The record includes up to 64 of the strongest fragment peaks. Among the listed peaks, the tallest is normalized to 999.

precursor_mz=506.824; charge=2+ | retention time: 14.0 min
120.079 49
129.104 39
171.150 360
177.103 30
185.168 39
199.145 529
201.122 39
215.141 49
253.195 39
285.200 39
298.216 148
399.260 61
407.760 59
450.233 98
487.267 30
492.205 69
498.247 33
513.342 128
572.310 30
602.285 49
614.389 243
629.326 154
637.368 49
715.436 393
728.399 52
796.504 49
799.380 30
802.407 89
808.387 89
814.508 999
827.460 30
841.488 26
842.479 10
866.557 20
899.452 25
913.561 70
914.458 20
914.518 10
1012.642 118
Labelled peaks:
513.342 → y5
614.389 → y6
715.436 → y7
814.508 → y8
407.760 → y8(2+)
913.561 → y9
199.145 → b2
298.216 → b3
399.260 → b4
129.104 → y1-H2O
796.504 → y8-H2O
171.150 → a2
1012.642 → precursor
201.122 → internal VT
Suggested sequence: VVVTTGPVIK (secure, 99%)
Modifications: none
Chemical formula: C47H85N11O13
Share of listed intensity explained: 74%
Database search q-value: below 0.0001
Precursor neutral mass: 1011.633 Da
Residues whose order the peaks leave open: G6-K10

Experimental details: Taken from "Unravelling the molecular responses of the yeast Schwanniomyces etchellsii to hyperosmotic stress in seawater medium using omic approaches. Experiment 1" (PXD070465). Recorded for this sample: organism: Schwanniomyces etchellsii; strain: CECT 11406; material: yeast cells. Protease for the digest: trypsin. Instrument: TripleTOF 6600+.